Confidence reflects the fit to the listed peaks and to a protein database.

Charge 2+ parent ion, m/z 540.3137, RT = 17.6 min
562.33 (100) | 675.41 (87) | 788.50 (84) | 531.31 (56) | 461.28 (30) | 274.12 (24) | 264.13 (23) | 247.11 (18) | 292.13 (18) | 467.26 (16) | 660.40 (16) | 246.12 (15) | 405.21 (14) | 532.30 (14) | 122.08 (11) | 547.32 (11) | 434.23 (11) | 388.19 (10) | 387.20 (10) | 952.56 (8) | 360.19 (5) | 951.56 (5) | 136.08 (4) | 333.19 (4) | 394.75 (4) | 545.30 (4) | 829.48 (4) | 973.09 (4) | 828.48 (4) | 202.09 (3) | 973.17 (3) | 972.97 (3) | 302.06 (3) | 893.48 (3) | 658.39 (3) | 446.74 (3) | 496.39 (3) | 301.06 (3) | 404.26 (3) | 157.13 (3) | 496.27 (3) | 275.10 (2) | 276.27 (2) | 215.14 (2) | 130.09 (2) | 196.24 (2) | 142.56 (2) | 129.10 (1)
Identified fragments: 404.26 -> y3, 461.28 -> y4, 562.33 -> y5, 675.41 -> y6, 788.50 -> y7, 394.75 -> y7^2+, 951.56 -> y8, 292.13 -> b2, 405.21 -> b3, 467.26 -> b8^2+, 129.10 -> y1-H2O, 130.09 -> y1-NH3, 545.30 -> y5-NH3, 658.39 -> y6-NH3, 274.12 -> b2-H2O, 275.10 -> b2-NH3, 387.20 -> b3-H2O, 388.19 -> b3-NH3, 264.13 -> a2, 531.31 -> p-H2O^2+, 215.14 -> IT internal, 136.08 -> Imm-Y
Possible peptides:
* QYIITGTRK (confident)
Formula: C48H82N14O14 | Calculated mass: 1078.6135 Da | Error: -0.6 ppm | Measured neutral mass: 1078.613 Da

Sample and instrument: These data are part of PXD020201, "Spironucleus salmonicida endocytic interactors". The sample comes from Spironucleus salmonicida. Sample details: extract: native anti-HA co-immunoprecipitation eluate. Digestion: trypsin. Which instrument? Orbitrap Fusion Lumos.